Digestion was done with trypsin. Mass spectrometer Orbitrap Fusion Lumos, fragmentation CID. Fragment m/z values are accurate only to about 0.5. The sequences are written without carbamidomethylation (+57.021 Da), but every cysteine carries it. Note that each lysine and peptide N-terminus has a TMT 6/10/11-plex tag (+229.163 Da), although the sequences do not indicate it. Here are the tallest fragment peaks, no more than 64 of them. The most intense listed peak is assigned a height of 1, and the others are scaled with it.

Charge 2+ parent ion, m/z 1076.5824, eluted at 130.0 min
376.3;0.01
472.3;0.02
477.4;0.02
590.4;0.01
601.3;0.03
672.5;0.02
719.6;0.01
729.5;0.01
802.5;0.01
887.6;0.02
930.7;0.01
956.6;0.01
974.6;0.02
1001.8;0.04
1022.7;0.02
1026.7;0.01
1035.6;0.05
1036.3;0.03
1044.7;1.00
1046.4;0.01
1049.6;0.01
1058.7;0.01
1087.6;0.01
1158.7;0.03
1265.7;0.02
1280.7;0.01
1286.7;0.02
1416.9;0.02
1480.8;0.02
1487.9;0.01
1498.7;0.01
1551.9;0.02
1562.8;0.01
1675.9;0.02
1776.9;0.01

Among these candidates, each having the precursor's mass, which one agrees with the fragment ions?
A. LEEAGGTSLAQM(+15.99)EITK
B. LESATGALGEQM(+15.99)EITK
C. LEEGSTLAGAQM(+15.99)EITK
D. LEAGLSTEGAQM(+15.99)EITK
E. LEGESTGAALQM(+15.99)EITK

(A)
Matched b and y ions: 19 for A, 10 for B, 13 for C, 11 for D and 11 for E.

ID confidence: 99%
Fragment ions: 376.3 y1 | 477.4 y2 | 590.4 y3 | 601.3 b3 | 672.5 b4 | 729.5 b5 | 1087.6 b9 | 1158.7 b10 | 1286.7 b11 | 1562.8 b13 | 1675.9 b14 | 1776.9 b15